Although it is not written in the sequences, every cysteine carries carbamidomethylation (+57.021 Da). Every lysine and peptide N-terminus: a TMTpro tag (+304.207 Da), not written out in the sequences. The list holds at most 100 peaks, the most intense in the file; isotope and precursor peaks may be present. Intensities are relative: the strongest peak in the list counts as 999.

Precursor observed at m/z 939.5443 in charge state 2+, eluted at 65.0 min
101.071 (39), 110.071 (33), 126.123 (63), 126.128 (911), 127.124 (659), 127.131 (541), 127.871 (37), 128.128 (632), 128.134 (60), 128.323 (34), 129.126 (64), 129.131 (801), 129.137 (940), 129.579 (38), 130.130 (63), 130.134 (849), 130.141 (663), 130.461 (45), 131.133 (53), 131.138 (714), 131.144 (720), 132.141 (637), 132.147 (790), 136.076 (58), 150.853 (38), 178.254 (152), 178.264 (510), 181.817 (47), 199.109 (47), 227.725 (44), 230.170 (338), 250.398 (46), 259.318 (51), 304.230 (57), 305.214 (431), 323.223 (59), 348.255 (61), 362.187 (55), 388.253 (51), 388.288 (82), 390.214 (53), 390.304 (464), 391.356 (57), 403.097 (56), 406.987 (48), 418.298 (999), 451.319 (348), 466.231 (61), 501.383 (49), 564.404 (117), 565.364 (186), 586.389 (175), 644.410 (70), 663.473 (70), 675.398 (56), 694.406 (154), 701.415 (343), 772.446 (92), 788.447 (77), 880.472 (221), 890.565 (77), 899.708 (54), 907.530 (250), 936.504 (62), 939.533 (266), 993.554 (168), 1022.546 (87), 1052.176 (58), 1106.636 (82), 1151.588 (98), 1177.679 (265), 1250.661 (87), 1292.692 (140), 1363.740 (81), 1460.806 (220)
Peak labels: 418.298 is b1, 129.137 is reporter, 126.128 is reporter, 130.134 is reporter, 129.131 is reporter, 132.147 is reporter, 131.144 is reporter, 131.138 is reporter, 130.141 is reporter, 127.124 is reporter, 132.141 is reporter, 128.128 is reporter, 127.131 is reporter, 390.304 is a1, 305.214 is intact tag, 451.319 is y1, 701.415 is b4, 1177.679 is y8, 880.472 is y5, 1460.806 is y11, 565.364 is y2, 586.389 is b3, 993.554 is y6, 694.406 is y3, 1292.692 is y9, 772.446 is b5, 1106.636 is y7, 1363.740 is y10, 129.126 is reporter, 126.123 is reporter, 130.130 is reporter, 128.134 is reporter, 131.133 is reporter
Sequence: LPAN(+0.98)ALLGEENK
Conf.: confident
Competing matches: none close
Modifications: deamidation on N4; Theoretical neutral mass: 1877.0755 Da; Precursor error: -0.8 ppm; Intensity explained: 79%; Bonds covered: 10 of 11; From protein: Long-chain specific acyl-CoA dehydrogenase, mitochondrial (Acadl, P51174); Protein positions: 268-279; Species: Mus musculus; Precursor neutral mass: 1877.074 Da; Stretches of unproven order: G8-E9

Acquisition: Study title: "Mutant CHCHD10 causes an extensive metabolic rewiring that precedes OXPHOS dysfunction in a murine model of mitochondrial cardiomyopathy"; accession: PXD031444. The sample was sourced from Mus musculus. Experimental condition: material: heart. The protease used was trypsin. Spectra from Orbitrap Fusion Lumos, fragmentation method HCD.